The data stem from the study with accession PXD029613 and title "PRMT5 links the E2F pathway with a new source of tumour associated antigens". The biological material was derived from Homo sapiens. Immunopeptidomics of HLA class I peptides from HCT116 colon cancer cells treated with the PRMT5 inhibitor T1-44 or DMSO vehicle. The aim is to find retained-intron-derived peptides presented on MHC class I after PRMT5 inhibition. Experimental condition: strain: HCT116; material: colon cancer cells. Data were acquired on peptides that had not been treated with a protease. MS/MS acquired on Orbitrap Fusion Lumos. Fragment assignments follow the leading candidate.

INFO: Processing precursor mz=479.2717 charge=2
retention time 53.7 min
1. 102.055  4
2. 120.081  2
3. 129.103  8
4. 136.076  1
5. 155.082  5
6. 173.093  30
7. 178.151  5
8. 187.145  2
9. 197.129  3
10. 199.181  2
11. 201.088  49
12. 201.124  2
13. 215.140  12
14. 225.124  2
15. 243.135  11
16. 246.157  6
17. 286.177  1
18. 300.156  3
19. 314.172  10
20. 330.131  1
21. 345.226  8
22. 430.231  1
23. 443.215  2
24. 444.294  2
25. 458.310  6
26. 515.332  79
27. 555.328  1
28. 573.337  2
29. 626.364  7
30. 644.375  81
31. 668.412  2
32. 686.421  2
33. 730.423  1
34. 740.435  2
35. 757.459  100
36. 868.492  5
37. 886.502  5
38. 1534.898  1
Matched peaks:
m/z 246.157: y(2) +RA
m/z 345.226: y(3) +V
m/z 458.310: y(4) +L
m/z 515.332: y(5) +G
m/z 644.375: y(6) +E
m/z 757.459: y(7) +L
m/z 886.502: y(8) +E
m/z 201.088: b(2) +AE
m/z 314.172: b(3) +L
m/z 443.215: b(4) +E
m/z 868.492: b(8)
m/z 626.364: y(6)-H2O
m/z 740.435: y(7)-NH3
m/z 173.093: a(2)
m/z 286.177: a(3)
m/z 215.140: internal-EL-CO
m/z 225.124: internal-EL-H2O
m/z 243.135: internal-EL
m/z 300.156: internal-LEG
m/z 102.055: immonium E
Peptide matches:
#1 AELEGLVRA, probability 99%
Modified residues: none
Formula: C41H72N12O14
Theoretical neutral mass: 956.5291 Da
Mass error: -0.3 ppm
Intensity explained: 91%
Bond coverage: 8 of 8
Protein match: Vesicle-fusing ATPase (NSF, P46459)
Species: Homo sapiens
Measured neutral mass: 956.529 Da
Order not fixed by the main ion series: none